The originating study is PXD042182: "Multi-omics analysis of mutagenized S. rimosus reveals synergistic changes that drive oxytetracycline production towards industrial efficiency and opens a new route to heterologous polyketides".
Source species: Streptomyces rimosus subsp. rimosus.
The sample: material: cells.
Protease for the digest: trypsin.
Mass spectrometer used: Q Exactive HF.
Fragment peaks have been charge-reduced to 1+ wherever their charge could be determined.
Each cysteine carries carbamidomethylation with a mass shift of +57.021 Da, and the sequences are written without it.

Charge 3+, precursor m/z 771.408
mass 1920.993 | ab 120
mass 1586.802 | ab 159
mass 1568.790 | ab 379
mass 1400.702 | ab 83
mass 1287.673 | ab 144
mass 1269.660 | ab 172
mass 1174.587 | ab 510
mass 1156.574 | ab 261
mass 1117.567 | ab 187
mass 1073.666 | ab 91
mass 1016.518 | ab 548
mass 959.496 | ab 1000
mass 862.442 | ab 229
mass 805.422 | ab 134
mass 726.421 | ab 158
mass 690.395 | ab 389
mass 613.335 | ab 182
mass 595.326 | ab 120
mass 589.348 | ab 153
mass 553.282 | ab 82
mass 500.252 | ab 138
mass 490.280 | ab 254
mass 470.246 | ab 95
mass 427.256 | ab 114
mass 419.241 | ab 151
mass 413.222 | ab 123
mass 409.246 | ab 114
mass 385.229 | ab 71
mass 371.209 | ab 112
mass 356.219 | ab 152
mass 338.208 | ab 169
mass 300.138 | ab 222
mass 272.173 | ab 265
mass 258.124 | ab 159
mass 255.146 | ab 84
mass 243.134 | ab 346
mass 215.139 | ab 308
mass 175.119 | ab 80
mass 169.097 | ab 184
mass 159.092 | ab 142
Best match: ELIAWLPAMLGTGPGDTVAFPR [99%]
PTMs: none
Elemental formula: C107H166N26O29S
Theoretical neutral mass: 2311.2035 Da
Matched intensity: 96%
Cleavages seen: 18 of 21
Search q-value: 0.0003
From protein: LL-diaminopimelate aminotransferase (dapL1, A0ABY3YSN7)
Precursor neutral mass: 2311.202 Da
Order taken from the database: E1-L2, P7-M9
Assignments:
mass 1920.993 | ab 120 | label ?
mass 1586.802 | ab 159 | label y16
mass 1568.790 | ab 379 | label y16-H2O
mass 1400.702 | ab 83 | label y14-H2O
mass 1287.673 | ab 144 | label y13
mass 1269.660 | ab 172 | label y13-H2O
mass 1174.587 | ab 510 | label y12
mass 1156.574 | ab 261 | label y12-H2O
mass 1117.567 | ab 187 | label y11
mass 1073.666 | ab 91 | label ?
mass 1016.518 | ab 548 | label y10
mass 959.496 | ab 1000 | label y9
mass 862.442 | ab 229 | label y8
mass 805.422 | ab 134 | label y7
mass 726.421 | ab 158 | label b6
mass 690.395 | ab 389 | label y6
mass 613.335 | ab 182 | label b5
mass 595.326 | ab 120 | label b5-H2O
mass 589.348 | ab 153 | label y5
mass 553.282 | ab 82 | label ?
mass 500.252 | ab 138 | label y10-NH3 2+
mass 490.280 | ab 254 | label y4
mass 470.246 | ab 95 | label internal PAMLG
mass 427.256 | ab 114 | label b4
mass 419.241 | ab 151 | label y3
mass 413.222 | ab 123 | label internal LPAM
mass 409.246 | ab 114 | label b4-H2O
mass 385.229 | ab 71 | label ?
mass 371.209 | ab 112 | label internal IAW
mass 356.219 | ab 152 | label b3
mass 338.208 | ab 169 | label b3-H2O
mass 300.138 | ab 222 | label internal PAM
mass 272.173 | ab 265 | label y2
mass 258.124 | ab 159 | label internal AW
mass 255.146 | ab 84 | label y2-NH3
mass 243.134 | ab 346 | label b2
mass 215.139 | ab 308 | label a2
mass 175.119 | ab 80 | label y1
mass 169.097 | ab 184 | label internal PA
mass 159.092 | ab 142 | label imm. W